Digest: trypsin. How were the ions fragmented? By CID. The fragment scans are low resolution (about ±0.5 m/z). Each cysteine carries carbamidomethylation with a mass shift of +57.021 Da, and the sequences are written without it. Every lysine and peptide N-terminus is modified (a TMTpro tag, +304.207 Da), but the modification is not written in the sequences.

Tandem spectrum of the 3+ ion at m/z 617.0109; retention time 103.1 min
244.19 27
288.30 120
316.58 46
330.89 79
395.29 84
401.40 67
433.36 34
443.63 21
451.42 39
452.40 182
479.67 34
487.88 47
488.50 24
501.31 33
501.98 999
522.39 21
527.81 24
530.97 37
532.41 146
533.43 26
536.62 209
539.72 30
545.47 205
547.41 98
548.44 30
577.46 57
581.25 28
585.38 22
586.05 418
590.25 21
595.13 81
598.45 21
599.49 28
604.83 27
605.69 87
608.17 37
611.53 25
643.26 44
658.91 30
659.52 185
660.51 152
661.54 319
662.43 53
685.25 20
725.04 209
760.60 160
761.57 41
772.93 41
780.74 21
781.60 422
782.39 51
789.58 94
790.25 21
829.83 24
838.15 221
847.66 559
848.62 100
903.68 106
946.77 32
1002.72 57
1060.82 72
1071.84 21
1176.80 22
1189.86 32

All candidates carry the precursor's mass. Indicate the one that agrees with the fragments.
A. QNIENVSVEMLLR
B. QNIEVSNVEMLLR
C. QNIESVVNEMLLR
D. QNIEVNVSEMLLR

Option: A; peptide: QNIENVSVEMLLR.

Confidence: 0.99
Peaks accounted for:
- y2+, 288.30
- b4++, 395.29
- y3+, 401.40
- b1+, 433.36
- b5++, 452.40
- b6++, 501.98
- y9++, 530.97
- y4+, 532.41
- y4+ isotope, 533.43
- b7-H2O++, 536.62
- b7++, 545.47
- b2+, 547.41
- b2+ isotope, 548.44
- b8-H2O++, 586.05
- b8++, 595.13
- b9++, 659.52
- y5+, 661.54
- y5+ isotope, 662.43
- b10++, 725.04
- y6+, 760.60
- b11++, 781.60
- b4+, 789.58
- b12++, 838.15
- y7+, 847.66
- y7+ isotope, 848.62
- b5+, 903.68
- y8+, 946.77
- b6+, 1002.72
- y9+, 1060.82
- y10+, 1189.86